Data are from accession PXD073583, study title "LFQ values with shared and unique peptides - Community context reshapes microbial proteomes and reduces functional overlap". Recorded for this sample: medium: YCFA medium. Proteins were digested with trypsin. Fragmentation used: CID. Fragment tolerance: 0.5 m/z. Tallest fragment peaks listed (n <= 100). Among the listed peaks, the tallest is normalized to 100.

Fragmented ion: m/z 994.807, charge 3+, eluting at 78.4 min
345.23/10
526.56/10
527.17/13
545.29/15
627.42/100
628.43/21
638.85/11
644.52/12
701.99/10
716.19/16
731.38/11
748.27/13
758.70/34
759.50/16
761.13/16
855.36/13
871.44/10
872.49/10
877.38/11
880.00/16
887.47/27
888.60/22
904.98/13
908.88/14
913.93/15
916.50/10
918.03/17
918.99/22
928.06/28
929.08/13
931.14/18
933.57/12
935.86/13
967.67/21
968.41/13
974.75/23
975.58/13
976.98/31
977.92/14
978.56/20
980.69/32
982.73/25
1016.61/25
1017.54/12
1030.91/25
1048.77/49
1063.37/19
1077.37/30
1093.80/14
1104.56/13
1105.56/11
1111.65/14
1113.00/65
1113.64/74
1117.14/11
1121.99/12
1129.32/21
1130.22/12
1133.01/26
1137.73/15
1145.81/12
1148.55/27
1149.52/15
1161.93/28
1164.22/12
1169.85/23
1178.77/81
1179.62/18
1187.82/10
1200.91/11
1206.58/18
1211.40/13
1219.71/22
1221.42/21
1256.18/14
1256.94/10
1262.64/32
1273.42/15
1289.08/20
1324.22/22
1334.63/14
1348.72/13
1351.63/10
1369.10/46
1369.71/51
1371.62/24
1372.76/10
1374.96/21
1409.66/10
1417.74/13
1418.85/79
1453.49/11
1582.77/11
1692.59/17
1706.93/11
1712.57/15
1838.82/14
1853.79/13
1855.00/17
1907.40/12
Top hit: ETSNIVNNLYADDAADFLEEMPANVVK [high]
PTMs: none | Formula: C129H200N32O47S | Calculated monoisotopic mass: 2981.3964 Da | Backbone bonds with an ion: 14 of 26 | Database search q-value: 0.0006 | Residues the ladder does not order: E1-I5, N7-Y10, A11-D12, D13-A14, A15-D16, E20-M21, P22-A23
Annotated peaks:
* 345.23 = y3
* 545.29 = b5
* 627.42 = y6
* 628.43 = y6 iso1
* 644.52 = b6
* 761.13 = b14 2+
* 855.36 = b8-NH3
* 887.47 = y8
* 918.03 = y17 2+
* 1016.61 = y9
* 1017.54 = y9 iso1
* 1048.77 = b19 2+
* 1111.65 = y10-H2O
* 1113.00 = y20 2+ or b20 2+
* 1148.55 = b10
* 1149.52 = b10 iso1
* 1178.77 = b21 2+
* 1219.71 = b11 or y22 2+
* 1262.64 = b23 2+
* 1334.63 = b12
* 1369.10 = b25 2+
* 1418.85 = b26 2+
* 1706.93 = b16
* 1853.79 = b17